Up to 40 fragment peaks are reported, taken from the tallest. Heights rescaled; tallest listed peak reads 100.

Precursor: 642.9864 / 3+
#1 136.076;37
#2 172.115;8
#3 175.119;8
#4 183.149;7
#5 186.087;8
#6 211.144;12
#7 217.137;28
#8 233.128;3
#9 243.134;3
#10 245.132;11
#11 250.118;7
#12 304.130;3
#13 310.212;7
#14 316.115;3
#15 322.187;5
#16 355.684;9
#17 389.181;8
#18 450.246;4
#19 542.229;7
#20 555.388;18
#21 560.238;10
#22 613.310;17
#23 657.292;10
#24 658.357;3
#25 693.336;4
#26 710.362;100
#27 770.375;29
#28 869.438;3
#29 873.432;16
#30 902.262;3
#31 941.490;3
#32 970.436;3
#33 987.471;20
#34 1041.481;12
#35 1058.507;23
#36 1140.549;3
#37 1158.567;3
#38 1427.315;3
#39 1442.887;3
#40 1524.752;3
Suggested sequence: MLEADPLVANYPYQFR
Conf.: 99%
PTMs: none; Precursor error: +1.5 ppm; Share of listed intensity explained: 88%; Species: Candidatus Thiodictyon; Observed mass: 1925.937 Da; Residues the ladder does not order: M1-L2, E3-D5
Interpreted peaks: 136.08 Y immonium | 175.12 y1 | 183.15 internal PL-CO | 186.09 internal AN | 211.14 internal PL | 217.14 a2 | 243.13 internal LE | 245.13 b2 | 310.21 internal PLV | 316.12 internal EAD | 322.19 y2 | 355.68 y5++ | 389.18 internal PYQ | 450.25 y3 | 542.23 b5-H2O | 560.24 b5 | 613.31 y4 | 657.29 b6 | 658.36 internal PLVANY | 693.34 y5-NH3 | 710.36 y5 | 770.38 b7 | 869.44 b8 | 873.43 y6 | 970.44 y7-NH3 | 987.47 y7 | 1041.48 y8-NH3 | 1058.51 y8 | 1140.55 y9-NH3

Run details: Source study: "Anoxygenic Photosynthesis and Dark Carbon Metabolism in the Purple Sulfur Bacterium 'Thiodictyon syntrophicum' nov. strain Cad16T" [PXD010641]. Sample from Candidatus Thiodictyon syntrophicum str. Cad16. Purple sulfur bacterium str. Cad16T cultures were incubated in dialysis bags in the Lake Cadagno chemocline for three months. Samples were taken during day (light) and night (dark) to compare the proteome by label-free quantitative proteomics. Conditions of this sample: strain: Cad16T; genome: GCA_002813775.1; material: cells from in situ dialysis bag culture; medium: autotrophic Pfennig's medium II; setting: Lake Cadagno chemocline, in situ. Proteolysis: trypsin. The instrument in this experiment was Q Exactive; ions were fragmented by HCD.